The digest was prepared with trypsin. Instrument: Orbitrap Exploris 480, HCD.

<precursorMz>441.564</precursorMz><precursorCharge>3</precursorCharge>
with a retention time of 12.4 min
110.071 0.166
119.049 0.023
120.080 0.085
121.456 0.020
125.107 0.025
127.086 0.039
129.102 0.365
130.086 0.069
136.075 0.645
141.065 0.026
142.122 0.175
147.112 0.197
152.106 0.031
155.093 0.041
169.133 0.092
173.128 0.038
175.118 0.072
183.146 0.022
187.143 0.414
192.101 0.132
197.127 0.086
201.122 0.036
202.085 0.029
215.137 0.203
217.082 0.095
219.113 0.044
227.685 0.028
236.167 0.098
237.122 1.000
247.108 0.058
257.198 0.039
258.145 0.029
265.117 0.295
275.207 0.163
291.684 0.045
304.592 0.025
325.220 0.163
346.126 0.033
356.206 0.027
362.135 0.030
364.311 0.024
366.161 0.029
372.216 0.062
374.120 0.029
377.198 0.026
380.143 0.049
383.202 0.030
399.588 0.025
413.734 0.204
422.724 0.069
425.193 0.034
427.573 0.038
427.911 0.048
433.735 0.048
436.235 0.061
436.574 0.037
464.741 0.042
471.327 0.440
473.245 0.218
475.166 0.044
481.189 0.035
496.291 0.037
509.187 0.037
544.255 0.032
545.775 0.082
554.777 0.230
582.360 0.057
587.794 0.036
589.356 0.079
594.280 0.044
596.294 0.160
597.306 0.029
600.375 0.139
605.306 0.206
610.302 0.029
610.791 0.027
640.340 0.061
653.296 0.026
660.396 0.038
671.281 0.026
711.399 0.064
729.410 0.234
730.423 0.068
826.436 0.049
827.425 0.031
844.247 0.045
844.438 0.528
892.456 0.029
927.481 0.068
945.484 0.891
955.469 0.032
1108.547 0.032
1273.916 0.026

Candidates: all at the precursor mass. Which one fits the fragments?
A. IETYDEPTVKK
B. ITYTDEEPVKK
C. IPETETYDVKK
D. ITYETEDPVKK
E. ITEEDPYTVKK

ITYTDEEPVKK, choice B.

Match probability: 99%
Matched peaks: {"y1 +K": 147.112, "y2 +K": 275.207, "y4 +PV": 471.327, "y4 2+": 236.167, "y5 +E": 600.375, "y6 +E": 729.410, "y7 +D": 844.438, "y7 2+": 422.724, "y8 +T": 945.484, "y8 2+": 473.245, "y9 +Y": 1108.547, "y9 2+": 554.777, "y10 2+ +T": 605.306, "b2 +IT": 215.137, "b5 +YTD": 594.280, "y1-H2O": 129.102, "y1-NH3": 130.086, "y2-H2O": 257.198, "y5-H2O": 582.360, "y5-H2O 2+": 291.684, "y6-H2O": 711.399, "y6-H2O 2+": 356.206, "y7-H2O": 826.436, "y8-H2O": 927.481, "y9-H2O 2+": 545.775, "y10-H2O 2+": 596.294, "b2-H2O": 197.127, "a2": 187.143, "int TD": 217.082, "int TY-CO": 237.122, "int TY-H2O": 247.108, "int TY": 265.117, "int PVK": 325.220, "int TDE": 346.126, "int YTD-H2O": 362.135, "int DEE": 374.120, "int YTD": 380.143, "int TDEE": 475.166, "int TYTD": 481.189, "int YTDE": 509.187, "immonium Y": 136.075}